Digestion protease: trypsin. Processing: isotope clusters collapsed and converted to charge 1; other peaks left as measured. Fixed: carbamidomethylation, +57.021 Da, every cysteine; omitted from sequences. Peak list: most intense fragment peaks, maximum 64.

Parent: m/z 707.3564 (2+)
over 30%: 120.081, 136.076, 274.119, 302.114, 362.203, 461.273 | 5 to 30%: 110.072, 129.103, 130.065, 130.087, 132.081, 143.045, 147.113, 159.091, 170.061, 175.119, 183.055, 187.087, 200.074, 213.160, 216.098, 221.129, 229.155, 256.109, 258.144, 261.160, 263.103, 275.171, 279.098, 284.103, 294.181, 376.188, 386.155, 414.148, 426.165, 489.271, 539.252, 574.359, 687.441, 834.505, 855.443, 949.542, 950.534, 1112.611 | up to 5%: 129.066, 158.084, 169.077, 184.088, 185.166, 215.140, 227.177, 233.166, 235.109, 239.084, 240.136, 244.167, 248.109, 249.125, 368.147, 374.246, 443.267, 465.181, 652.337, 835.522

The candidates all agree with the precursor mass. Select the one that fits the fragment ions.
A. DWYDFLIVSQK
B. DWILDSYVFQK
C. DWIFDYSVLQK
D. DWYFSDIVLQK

A, i.e. DWYDFLIVSQK. How many b and y ions match? 11 for A, 4 for B, 5 for C and 6 for D.

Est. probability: 99%
Peak annotations:
ion	m/z
F immonium	120.08
y1-H2O	129.10
y1-NH3	130.09
Y immonium	136.08
y1	147.11
W immonium	159.09
int(IV-CO)	185.17
int(IV)	213.16
int(SQ)	216.10
int(LI)	227.18
int(FL-CO)	233.17
int(DF-CO)	235.11
y2-NH3	258.14
int(FL)	261.16
int(DF)	263.10
a2	274.12
y2	275.17
int(YD)	279.10
b2-H2O	284.10
b2	302.11
y3	362.20
int(FLI)	374.25
int(DFL)	376.19
int(YDF)	426.17
y4-H2O	443.27
y4	461.27
b3	465.18
int(DFLI)	489.27
int(YDFL)	539.25
y5	574.36
y6	687.44
y7	834.51
y8	949.54
y9	1112.61